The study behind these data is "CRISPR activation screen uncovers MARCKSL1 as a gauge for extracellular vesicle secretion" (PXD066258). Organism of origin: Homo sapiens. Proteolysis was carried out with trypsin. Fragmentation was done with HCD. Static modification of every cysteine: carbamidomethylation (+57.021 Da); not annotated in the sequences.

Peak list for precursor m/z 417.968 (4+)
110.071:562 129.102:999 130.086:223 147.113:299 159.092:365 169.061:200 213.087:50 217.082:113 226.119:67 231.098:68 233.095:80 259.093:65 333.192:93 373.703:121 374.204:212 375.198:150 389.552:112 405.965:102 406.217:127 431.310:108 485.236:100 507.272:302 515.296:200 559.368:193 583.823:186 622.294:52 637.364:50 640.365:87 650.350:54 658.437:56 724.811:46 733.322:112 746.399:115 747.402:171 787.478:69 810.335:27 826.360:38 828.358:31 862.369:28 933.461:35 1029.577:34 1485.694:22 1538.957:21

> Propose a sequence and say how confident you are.
1. MEELHNQEVQKRK | 99%

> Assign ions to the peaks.
* 129.102 = y1-H2O
* 110.071 = imm. H
* 147.113 = y1
* 130.086 = y1-NH3
* 515.296 = y8(2+)
* 559.368 = y4
* 583.823 = y9(2+)
* 389.552 = y9(3+)
* 431.310 = y3
* 485.236 = int. QEVQ
* 640.365 = y10(2+)
* 233.095 = a2
* 787.478 = y6
* 658.437 = y5
* 1029.577 = y8

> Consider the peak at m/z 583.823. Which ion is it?
The ion at m/z 583.823 is y9(2+), corresponding to the last 9 residues (HNQEVQKRK), charge 2+.

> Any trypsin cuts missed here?
Count: 2. Location: after K11 and R12.

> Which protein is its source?
Non-POU domain-containing octamer-binding protein (NONO, Q15233), residues 326 to 338.

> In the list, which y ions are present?
y1, y3, y4, y5, y6, y8, y9 and y10.